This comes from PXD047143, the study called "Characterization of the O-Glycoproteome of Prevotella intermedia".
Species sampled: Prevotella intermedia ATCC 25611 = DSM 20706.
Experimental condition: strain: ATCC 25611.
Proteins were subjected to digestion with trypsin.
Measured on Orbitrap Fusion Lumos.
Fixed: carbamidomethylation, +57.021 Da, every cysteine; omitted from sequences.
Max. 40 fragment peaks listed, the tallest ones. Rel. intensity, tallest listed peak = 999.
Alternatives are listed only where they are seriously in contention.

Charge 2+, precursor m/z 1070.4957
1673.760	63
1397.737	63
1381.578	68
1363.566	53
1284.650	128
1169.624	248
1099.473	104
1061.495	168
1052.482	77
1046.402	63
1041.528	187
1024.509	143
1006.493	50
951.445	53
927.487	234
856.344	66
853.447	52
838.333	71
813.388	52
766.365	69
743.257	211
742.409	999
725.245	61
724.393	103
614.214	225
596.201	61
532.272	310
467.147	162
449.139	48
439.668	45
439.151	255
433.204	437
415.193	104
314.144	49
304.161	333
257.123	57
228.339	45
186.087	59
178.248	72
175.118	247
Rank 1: NAAGEFELDKNGQPIVEER with an aluminium ion in place of three protons (+23.958 Da) (unlocalised) [0.90]
Annotated peaks: 175.118 [y1] | 186.087 [b2] | 257.123 [b3] | 304.161 [y2] | 314.144 [b4] | 415.193 [y3-H2O] | 433.204 [y3] | 439.151 [a5] | 449.139 [b5-H2O] | 467.147 [b5] | 532.272 [y4] | 596.201 [b6-H2O] | 614.214 [b6] | 724.393 [y6-H2O] | 725.245 [b7-H2O] | 742.409 [y6] | 743.257 [b7] | 838.333 [b8-H2O] | 853.447 [y7-NH3] | 856.344 [b8] | 927.487 [y8] | 1024.509 [y9-NH3] | 1041.528 [y9] | 1061.495 [precursor-H2O++] | 1169.624 [y10] | 1284.650 [y11] | 1397.737 [y12]